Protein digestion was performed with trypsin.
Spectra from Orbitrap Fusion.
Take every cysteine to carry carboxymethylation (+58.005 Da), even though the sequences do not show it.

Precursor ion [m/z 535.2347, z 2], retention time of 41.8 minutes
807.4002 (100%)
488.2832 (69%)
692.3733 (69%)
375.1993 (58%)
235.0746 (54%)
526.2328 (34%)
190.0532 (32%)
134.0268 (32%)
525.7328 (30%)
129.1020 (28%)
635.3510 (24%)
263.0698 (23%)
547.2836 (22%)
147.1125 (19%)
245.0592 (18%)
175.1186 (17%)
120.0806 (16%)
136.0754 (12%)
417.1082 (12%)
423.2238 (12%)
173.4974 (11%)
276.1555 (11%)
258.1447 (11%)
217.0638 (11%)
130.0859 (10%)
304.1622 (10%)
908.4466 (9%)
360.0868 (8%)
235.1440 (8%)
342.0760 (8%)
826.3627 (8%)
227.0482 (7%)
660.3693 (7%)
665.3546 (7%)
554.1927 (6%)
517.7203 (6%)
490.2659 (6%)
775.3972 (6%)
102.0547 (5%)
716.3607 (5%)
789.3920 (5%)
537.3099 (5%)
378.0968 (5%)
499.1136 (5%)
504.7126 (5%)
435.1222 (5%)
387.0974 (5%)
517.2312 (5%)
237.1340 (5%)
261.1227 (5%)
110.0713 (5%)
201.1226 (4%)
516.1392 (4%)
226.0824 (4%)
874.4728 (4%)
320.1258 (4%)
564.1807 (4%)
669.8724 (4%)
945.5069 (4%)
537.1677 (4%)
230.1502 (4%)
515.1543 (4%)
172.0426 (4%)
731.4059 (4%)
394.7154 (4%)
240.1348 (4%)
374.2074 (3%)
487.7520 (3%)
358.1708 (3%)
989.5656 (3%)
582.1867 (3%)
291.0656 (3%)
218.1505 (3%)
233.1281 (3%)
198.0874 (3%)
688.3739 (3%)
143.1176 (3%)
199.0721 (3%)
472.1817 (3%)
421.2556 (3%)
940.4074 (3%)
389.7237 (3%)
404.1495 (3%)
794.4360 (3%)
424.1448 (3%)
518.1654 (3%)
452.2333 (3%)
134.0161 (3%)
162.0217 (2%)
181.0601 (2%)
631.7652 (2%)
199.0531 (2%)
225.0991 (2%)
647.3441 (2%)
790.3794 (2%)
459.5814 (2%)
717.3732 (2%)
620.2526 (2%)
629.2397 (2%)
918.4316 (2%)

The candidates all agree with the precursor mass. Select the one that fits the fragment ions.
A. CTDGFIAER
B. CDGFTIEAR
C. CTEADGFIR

A, that is, CTDGFIAER.

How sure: 0.99
Explained peaks: 102.0547 (Imm-E), 120.0806 (Imm-F), 134.0268 (a1), 175.1186 (y1), 235.0746 (a2), 245.0592 (b2-H2O), 263.0698 (b2), 304.1622 (y2), 320.1258 (int(DGF)), 358.1708 (y3-NH3), 360.0868 (b3-H2O), 375.1993 (y3), 378.0968 (b3), 417.1082 (b4-H2O), 435.1222 (b4), 488.2832 (y4), 526.2328 (parent-H2O++), 554.1927 (a5), 564.1807 (b5-H2O), 582.1867 (b5), 635.3510 (y5), 692.3733 (y6), 789.3920 (y7-H2O), 790.3794 (y7-NH3), 807.4002 (y7), 908.4466 (y8)
Apparently also in the isolation window: TKPYIQVDIGGGQTK (3+), giving 147.1125 (y1), 230.1502 (b2), 490.2659 (b4), 547.2836 (y6), 660.3693 (y7), 731.4059 (b6), 775.3972 (y8), 945.5069 (b8)